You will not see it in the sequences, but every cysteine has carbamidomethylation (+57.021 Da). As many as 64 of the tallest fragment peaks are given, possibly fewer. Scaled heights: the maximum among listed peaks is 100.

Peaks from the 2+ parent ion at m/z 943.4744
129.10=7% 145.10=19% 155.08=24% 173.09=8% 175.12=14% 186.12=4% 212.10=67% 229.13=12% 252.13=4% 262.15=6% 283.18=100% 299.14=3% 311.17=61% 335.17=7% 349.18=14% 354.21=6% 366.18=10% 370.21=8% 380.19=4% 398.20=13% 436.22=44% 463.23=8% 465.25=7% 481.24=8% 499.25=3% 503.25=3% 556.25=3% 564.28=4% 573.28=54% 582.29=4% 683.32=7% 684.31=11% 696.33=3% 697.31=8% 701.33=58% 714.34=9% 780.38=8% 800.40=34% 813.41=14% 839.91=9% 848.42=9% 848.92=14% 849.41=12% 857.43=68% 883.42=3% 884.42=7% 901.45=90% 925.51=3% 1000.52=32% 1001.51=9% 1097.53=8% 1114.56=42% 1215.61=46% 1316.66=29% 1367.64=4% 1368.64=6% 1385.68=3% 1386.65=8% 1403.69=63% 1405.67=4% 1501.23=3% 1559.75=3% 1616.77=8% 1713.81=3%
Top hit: TAPGGVSTTNVTVQHSSSR - 0.99
Monoisotopic mass: 1884.9290 Da
Precursor mass error: +2.8 ppm
Explained intensity: 76%
Backbone bonds with an ion: 15 of 18
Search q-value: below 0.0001
From protein: Inorganic pyrophosphatase (ipp-1, Q6MVH7)
Protein positions: 237-255
Neutral mass: 1884.934 Da
Explained peaks: 145.10 [a2+]; 155.08 [b2-H2O+]; 173.09 [b2+]; 175.12 [y1+]; 212.10 [int. PGG]; 252.13 [b3-H2O+]; 262.15 [y2+]; 311.17 [int. PGGV]; 349.18 [y3+]; 366.18 [b5-H2O+]; 398.20 [int. PGGVS]; 436.22 [y4+]; 465.25 [b6-H2O+]; 499.25 [int. PGGVST]; 556.25 [y5-NH3+]; 573.28 [y5+]; 683.32 [y6-H2O+]; 684.31 [y6-NH3+]; 701.33 [y6+]; 780.38 [y15++]; 800.40 [y7+]; 848.42 [y17-H2O++]; 848.92 [y17-NH3++]; 857.43 [y17++]; 884.42 [y8-NH3+]; 901.45 [y8+]; 1000.52 [y9+]; 1097.53 [y10-NH3+]; 1114.56 [y10+]; 1215.61 [y11+]; 1316.66 [y12+]; 1385.68 [y13-H2O+]; 1386.65 [y13-NH3+]; 1403.69 [y13+]

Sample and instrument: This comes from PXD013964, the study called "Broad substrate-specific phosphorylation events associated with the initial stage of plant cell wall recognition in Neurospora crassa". Species of origin: Neurospora crassa. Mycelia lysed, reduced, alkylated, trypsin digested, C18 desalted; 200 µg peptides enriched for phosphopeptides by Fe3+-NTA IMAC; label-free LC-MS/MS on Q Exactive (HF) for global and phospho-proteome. The sample: strain: FGSC 2489; genotype: wild type; medium: Vogel's salts, pre-grown on 2% sucrose; treatment: D-xylose; dose: 2 mM; time: 2 minute. The peptides result from digestion with trypsin.